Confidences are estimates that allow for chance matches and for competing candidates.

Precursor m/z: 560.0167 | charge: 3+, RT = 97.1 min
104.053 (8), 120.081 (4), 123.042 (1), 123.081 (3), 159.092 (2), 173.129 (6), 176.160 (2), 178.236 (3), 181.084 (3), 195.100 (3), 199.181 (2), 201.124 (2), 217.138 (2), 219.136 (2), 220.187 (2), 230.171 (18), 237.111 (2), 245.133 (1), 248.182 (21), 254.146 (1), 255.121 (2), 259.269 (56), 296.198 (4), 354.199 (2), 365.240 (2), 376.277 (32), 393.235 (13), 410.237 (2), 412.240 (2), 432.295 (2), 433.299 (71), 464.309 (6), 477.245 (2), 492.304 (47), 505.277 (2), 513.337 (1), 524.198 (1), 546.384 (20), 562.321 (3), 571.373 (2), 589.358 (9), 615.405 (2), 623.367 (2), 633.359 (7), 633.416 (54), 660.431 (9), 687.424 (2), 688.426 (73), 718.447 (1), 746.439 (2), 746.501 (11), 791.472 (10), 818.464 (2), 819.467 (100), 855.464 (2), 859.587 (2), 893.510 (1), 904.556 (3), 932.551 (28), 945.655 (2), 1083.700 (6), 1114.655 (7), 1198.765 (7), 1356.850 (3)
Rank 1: [+229.1629]-YVPVMLISIGK[+229.1629]
Estimated confidence: moderate
Runners-up: [+229.1629]-YVPVMLLSIGK[+229.1629] [very low]
The I/L forms fit the peaks equally well.
Neutral mass: 1677.028 Da
Labelled peaks, taking the likeliest candidate: 104.053: imm(M) | 173.129: int(IS-CO) | 201.124: int(IS) | 217.138: int(ML-CO) | 230.171: intact tag | 245.133: int(ML) | 296.198: int(VPV) | 365.240: a1 | 376.277: y1 | 393.235: b1 | 433.299: y2 | 464.309: a2 | 492.304: b2 | 546.384: y3 | 589.358: b3 | 615.405: y4-H2O | 633.416: y4 | 660.431: a4 | 688.426: b4 | 746.501: y5 | 791.472: a5 | 819.467: b5 | 859.587: y6 | 904.556: a6 | 932.551: b6 | 1114.655: b8-H2O

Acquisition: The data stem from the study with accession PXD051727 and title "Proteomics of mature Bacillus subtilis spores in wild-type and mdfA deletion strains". The specimen is from Bacillus subtilis PY79. The sample: strain: PY79; material: mature spores; extract: high pH reversed-phase peptide fraction; fraction: 8. The protein sample was treated with trypsin for digestion. Which instrument? Orbitrap Fusion.